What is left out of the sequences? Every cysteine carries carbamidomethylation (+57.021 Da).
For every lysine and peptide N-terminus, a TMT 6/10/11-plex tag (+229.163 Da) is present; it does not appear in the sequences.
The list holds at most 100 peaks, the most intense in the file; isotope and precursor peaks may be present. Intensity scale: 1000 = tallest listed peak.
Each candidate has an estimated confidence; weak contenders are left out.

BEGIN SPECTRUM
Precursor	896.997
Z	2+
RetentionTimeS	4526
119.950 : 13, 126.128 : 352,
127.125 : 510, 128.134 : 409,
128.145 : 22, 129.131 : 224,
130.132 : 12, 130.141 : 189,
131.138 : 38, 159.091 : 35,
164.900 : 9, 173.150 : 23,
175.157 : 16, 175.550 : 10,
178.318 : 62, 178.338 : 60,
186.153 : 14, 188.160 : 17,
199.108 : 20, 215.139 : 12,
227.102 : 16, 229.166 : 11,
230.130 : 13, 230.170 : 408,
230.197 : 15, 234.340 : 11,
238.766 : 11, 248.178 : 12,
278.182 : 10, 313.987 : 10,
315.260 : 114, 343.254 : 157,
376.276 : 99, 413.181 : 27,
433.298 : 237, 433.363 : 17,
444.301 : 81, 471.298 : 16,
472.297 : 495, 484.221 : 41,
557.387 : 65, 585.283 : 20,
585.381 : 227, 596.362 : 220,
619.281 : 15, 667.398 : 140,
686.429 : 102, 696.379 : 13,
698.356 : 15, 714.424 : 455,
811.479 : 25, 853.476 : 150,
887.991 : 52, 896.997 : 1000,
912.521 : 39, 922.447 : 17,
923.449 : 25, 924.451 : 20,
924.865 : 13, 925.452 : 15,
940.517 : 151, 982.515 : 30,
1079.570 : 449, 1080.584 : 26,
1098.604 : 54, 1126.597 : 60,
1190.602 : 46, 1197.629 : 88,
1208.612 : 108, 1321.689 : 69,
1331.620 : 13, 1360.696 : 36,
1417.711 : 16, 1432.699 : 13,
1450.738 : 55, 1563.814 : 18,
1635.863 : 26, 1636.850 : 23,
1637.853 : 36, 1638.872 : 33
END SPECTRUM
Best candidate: LEIEPEWAYGK
Conf.: secure, 99%
Modifications: only the fixed ones | Formula: C79[13C]8H131N15[15N]2O23 | Calculated monoisotopic mass: 1791.9813 Da | Measured neutral mass: 1791.979 Da
Interpreted peaks: y1 376.28, y2 433.30, y3 596.36, y4 667.40, y5 853.48, y6 982.52, y7 1079.57, y8 1208.61, y9 1321.69, y10 1450.74, b1 343.25, b2 472.30, b3 585.38, b4 714.42, b5 811.48, b6 940.52, b7 1126.60, b8 1197.63, b9 1360.70, b10 1417.71, y8-H2O 1190.60, a1 315.26, a2 444.30, a3 557.39, a4 686.43, a6 912.52, a7 1098.60, p-H2O(2+) 887.99, p(2+) 897.00, int EP-CO 199.11, int EP 227.10, int PEW 413.18, int PEWA 484.22, imm W 159.09, tag ion 230.17, reporter ion 126.13, reporter ion 127.13, reporter ion 128.13, reporter ion 129.13, reporter ion 130.13, reporter ion 130.14, reporter ion 131.14

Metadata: Origin (species): Homo sapiens. Sample conditions: material: cultured cells. Digestion was done with trypsin. Fragmentation: HCD; instrument: Orbitrap Fusion Lumos.